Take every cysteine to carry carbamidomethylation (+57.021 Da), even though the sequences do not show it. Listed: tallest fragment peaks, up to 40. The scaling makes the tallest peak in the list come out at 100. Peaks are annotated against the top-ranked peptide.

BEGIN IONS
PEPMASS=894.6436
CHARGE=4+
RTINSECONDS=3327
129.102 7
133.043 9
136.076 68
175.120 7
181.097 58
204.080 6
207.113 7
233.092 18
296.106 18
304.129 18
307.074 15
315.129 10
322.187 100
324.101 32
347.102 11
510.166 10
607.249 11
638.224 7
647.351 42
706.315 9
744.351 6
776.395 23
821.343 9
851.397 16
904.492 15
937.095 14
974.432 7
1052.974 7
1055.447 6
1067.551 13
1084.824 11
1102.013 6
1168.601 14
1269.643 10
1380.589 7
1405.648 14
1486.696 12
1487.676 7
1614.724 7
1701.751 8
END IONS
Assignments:
175.12,y1
322.19,y2
647.35,y5
776.40,y6
904.49,y7
1067.55,y8
1168.60,y9
1269.64,y10
1486.70,y12
851.40,y15^2
1102.01,y20^2
937.10,y25^3
324.10,b2
510.17,b4
638.22,b5
296.11,a2
315.13,int(ADQ)
347.10,int(CAD)
607.25,int(PENHE)
706.32,int(PENHEV)
133.04,Imm-C(cam)
136.08,Imm-Y
Plausible peptides:
- YCADQQPENHEVDTSVSGAGCTTYKEPLDFR as its M+1 isotope	highly likely
Elemental formula: C150H224N42O56S2 | Calculated monoisotopic mass: 3573.5413 Da | Share of listed intensity explained: 68% | Cleavages seen: 15 of 30 | Source protein: RAB7A-interacting MON1-CCZ1 complex subunit 1 (RIMOC1, A6NDU8) | Position in protein: 224-254 | Order not fixed by the main ion series: Y1-C2, A3-D4, P7-E11, V12-V16, S17-A19, G20-C21, P27-D29

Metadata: Taxon: Homo sapiens. Sample details: clinical group: histologically normal; time: adult; material: spinal cord; extract: basic reversed-phase peptide fractionation; method: basic reversed-phase fractionation, LTQ Orbitrap Elite; fraction: 01. Peptides were generated by digestion with trypsin. Acquired with HCD fragmentation.